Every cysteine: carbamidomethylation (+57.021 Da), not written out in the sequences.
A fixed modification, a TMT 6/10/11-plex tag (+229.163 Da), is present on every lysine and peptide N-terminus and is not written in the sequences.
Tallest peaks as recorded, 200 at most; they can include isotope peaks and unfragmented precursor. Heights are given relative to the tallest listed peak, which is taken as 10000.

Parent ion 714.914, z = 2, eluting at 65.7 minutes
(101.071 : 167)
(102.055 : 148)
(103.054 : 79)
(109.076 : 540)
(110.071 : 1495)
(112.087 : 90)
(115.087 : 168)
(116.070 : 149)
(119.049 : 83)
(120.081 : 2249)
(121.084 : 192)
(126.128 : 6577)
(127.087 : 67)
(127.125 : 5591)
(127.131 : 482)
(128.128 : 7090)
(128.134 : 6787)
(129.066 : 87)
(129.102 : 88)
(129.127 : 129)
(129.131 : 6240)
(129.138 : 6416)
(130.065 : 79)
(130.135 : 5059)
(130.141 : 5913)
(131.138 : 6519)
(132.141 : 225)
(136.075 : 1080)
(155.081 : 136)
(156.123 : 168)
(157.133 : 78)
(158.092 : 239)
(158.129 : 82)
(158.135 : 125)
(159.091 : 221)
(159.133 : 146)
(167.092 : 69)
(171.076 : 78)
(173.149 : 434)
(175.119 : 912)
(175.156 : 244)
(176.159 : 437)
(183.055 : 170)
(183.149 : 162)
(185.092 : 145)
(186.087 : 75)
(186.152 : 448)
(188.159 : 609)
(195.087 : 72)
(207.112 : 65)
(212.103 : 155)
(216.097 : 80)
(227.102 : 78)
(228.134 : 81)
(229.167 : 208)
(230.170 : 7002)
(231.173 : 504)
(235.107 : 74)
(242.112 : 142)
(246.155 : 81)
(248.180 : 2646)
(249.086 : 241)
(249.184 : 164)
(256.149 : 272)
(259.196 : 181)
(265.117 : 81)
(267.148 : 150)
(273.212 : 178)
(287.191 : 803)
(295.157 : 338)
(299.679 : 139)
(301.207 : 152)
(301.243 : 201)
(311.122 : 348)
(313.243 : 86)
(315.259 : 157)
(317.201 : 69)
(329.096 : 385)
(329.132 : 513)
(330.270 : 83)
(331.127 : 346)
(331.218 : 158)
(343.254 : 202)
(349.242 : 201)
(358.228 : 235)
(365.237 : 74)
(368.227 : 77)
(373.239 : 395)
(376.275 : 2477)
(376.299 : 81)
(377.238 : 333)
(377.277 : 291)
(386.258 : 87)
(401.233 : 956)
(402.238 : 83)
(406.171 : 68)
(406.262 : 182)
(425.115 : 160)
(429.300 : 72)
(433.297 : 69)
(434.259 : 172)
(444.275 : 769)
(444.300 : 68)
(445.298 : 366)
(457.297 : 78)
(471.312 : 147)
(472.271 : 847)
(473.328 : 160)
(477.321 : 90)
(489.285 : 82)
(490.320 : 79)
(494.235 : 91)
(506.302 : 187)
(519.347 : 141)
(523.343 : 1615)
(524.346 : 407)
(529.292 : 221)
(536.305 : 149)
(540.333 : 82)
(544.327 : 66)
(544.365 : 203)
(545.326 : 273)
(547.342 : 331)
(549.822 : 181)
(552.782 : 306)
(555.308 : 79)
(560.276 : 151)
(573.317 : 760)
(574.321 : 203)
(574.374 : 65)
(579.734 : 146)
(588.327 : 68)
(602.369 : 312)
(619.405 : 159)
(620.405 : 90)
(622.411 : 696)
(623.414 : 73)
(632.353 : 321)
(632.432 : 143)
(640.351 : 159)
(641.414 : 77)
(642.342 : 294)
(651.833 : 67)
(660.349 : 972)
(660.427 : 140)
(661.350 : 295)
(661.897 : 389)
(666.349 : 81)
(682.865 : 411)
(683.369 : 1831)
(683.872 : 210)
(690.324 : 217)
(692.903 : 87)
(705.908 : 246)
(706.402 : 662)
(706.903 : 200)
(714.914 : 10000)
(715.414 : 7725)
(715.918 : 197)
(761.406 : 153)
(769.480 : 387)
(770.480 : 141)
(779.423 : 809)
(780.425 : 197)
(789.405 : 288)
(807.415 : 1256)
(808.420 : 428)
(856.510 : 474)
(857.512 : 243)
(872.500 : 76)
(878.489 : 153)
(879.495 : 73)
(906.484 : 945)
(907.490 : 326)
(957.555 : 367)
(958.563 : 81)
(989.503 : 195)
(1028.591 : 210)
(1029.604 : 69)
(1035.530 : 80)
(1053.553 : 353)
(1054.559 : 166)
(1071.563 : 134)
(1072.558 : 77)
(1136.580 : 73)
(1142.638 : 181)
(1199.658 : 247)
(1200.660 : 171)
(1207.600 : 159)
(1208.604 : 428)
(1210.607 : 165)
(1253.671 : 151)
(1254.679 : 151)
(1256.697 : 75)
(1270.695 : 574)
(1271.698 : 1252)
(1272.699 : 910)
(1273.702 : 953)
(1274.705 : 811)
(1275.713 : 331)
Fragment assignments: 376.275 y1+, 523.343 y2+, 622.411 y3+, 769.480 y4+, 856.510 y5+, 957.555 y6+, 1028.591 y7+, 1142.638 y8+, 287.191 b1+, 401.233 b2+, 472.271 b3+, 573.317 b4+, 660.349 b5+, 807.415 b6+, 906.484 b7+, 1053.553 b8+, 555.308 b4-H2O+, 642.342 b5-H2O+, 789.405 b6-H2O+, 259.196 a1+, 373.239 a2+, 444.275 a3+, 545.326 a4+, 632.353 a5+, 779.423 a6+, 878.489 a7+, 705.908 parent-H2O++, 706.402 parent-NH3++, 714.914 parent++, 120.081 Imm-F, 230.170 whole tag, 126.128 reporter, 127.125 reporter, 127.131 reporter, 128.128 reporter, 128.134 reporter, 129.127 reporter, 129.131 reporter, 129.138 reporter, 130.135 reporter, 130.141 reporter, 131.138 reporter, 121.084 Imm-F isotope, 132.141 reporter isotope, 231.173 whole tag isotope, 377.277 y1+ isotope, 402.238 b2+ isotope, 524.346 y2+ isotope, 574.321 b4+ isotope, 623.414 y3+ isotope, 661.350 b5+ isotope, 706.903 parent-NH3++ isotope, 715.414 parent++ isotope, 715.918 parent++ 2nd isotope, 770.480 y4+ isotope, 780.425 a6+ isotope, 808.420 b6+ isotope, 857.512 y5+ isotope, 879.495 a7+ isotope, 907.490 b7+ isotope, 958.563 y6+ isotope, 1029.604 y7+ isotope, 1054.559 b8+ isotope
Leading candidate: GNATSFVFK [99%]
Modified residues: only the fixed ones
Molecular formula: C61[13C]8H107N13[15N]2O17
Calculated mass: 1427.8178 Da
Bonds covered: 8 of 8
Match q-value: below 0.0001
Source protein: Poly(ADP-ribose) glycohydrolase (Parg, O88622)
Species: Mus musculus
Neutral mass: 1427.813 Da
Order not shown by the fragments: none

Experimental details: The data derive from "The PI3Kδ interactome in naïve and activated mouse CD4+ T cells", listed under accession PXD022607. Taxonomy: Mus musculus. Conditions of this sample: material: CD4+ T cell blasts; extract: streptavidin affinity purification; mixed: p110δ-AviTag vs control pull-down, unstimulated vs TCR-stimulated. Protein cleavage by trypsin. The measurements used Q Exactive Plus as the mass spectrometer and HCD for fragmentation.